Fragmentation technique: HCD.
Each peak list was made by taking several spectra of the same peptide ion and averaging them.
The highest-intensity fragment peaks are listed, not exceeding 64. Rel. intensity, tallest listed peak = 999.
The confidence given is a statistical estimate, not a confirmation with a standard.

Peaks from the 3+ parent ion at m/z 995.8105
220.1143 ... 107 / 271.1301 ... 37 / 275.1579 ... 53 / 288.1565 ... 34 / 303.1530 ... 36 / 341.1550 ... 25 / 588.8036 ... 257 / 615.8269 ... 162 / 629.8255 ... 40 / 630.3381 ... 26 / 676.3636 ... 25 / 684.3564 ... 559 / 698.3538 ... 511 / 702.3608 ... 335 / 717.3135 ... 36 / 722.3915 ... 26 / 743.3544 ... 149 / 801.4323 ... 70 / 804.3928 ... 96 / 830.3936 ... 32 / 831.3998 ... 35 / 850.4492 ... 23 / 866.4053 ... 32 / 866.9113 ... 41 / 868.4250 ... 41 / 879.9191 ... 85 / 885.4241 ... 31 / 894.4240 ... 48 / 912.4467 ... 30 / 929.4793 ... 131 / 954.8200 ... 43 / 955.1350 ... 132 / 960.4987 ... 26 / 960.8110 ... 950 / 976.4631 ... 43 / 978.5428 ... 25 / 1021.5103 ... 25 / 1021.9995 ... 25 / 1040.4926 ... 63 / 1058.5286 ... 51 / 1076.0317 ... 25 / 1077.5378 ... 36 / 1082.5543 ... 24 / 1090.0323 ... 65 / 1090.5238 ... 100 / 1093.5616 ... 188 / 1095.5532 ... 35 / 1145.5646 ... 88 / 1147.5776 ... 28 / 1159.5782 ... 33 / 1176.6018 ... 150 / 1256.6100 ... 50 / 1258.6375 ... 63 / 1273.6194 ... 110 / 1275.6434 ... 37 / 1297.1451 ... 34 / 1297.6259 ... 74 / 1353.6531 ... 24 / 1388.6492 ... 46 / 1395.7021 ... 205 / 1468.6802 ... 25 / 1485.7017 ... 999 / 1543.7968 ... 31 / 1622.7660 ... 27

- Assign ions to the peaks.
  303.15 = y5²⁺, 702.36 = y6 +P, 801.43 = y7 +V, 1058.53 = y9 +EQ, 1145.56 = y10 +S, 1273.62 = y11 +Q, 1388.65 = y12 +D, 1485.70 = y13 +P, 743.35 = y13²⁺, 1622.77 = y14 +H, 717.31 = b5, 830.39 = b6 +I, 929.48 = b7 +V, 684.36 = y6-H2O, 1256.61 = y11-NH3, 1468.68 = y13-NH3, 912.45 = b7-NH3

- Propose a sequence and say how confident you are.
  MRHYEIVFM(+57.02)VHPDQSEQVPGMIER
P(correct): 90%
Lower-ranked matches: MRHYEIVFMVH(+57.02)PDQSEQVPGMIER, 5%

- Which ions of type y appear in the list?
  y5, y6, y7, y9, y10, y11, y12, y13 and y14.

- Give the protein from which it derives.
  Small ribosomal subunit protein bS6 (rpsF, P02358), residues 1 to 24.